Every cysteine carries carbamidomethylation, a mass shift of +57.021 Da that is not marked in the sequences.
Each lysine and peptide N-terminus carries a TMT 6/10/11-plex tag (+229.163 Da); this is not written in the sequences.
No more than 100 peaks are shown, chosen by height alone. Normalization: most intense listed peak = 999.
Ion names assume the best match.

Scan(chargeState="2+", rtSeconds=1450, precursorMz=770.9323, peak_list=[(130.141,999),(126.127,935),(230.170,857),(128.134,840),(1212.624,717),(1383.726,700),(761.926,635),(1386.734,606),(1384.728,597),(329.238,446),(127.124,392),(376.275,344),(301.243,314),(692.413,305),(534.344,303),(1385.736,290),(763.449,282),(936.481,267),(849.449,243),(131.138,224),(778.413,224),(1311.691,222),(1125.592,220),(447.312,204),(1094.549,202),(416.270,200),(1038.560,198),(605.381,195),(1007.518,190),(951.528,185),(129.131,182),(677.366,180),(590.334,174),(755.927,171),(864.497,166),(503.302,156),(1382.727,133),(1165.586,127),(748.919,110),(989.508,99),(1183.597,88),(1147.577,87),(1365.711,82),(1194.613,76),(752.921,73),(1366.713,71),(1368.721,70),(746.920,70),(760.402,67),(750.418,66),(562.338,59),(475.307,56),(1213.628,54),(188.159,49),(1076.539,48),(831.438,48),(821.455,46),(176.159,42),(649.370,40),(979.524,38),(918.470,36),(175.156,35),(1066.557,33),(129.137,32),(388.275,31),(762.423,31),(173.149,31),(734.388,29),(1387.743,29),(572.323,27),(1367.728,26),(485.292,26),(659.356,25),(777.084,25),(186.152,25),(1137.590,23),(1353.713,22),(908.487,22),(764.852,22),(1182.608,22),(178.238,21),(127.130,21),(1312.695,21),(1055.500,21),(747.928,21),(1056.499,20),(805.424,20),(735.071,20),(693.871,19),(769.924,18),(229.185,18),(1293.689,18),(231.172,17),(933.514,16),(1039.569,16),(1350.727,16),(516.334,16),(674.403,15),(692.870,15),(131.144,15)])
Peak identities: 376.275 = y1, 447.312 = y2, 534.344 = y3, 605.381 = y4, 692.413 = y5, 763.449 = y6, 864.497 = y7, 951.528 = y8, 1038.560 = y9, 1125.592 = y10, 1212.624 = y11, 329.238 = b1, 416.270 = b2, 503.302 = b3, 590.334 = b4, 677.366 = b5, 778.413 = b6, 849.449 = b7, 936.481 = b8, 1007.518 = b9, 1094.549 = b10, 1165.586 = b11, 516.334 = y3-H2O, 674.403 = y5-H2O, 933.514 = y8-H2O, 1194.613 = y11-H2O, 485.292 = b3-H2O, 572.323 = b4-H2O, 659.356 = b5-H2O, 760.402 = b6-H2O, 831.438 = b7-H2O, 918.470 = b8-H2O, 989.508 = b9-H2O, 1076.539 = b10-H2O, 1147.577 = b11-H2O, 301.243 = a1, 388.275 = a2, 475.307 = a3, 562.338 = a4, 649.370 = a5, 750.418 = a6, 821.455 = a7, 908.487 = a8, 979.524 = a9, 1066.557 = a10, 1137.590 = a11, 761.926 = parent-H2O^2, 230.170 = tag ion, 126.127 = tag reporter, 127.124 = tag reporter, 127.130 = tag reporter, 128.134 = tag reporter, 129.131 = tag reporter, 129.137 = tag reporter, 130.141 = tag reporter, 131.138 = tag reporter, 131.144 = tag reporter, 231.172 = tag ion iso1, 762.423 = parent-H2O^2 iso1, 1039.569 = y9 iso1, 1213.628 = y11 iso1
Candidate: VSSSSTASASAK [0.99]
Modified residues: only the fixed ones
Explained intensity: 76%
Bonds covered: 11 of 11
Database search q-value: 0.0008
Order not fixed by the main ion series: none

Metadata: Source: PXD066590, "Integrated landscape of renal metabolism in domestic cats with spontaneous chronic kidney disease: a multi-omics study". The sample under study is from Felis catus. Conditions of this sample: material: kidney cortex. Protein digestion was performed with trypsin. Instrument | Orbitrap Fusion Lumos.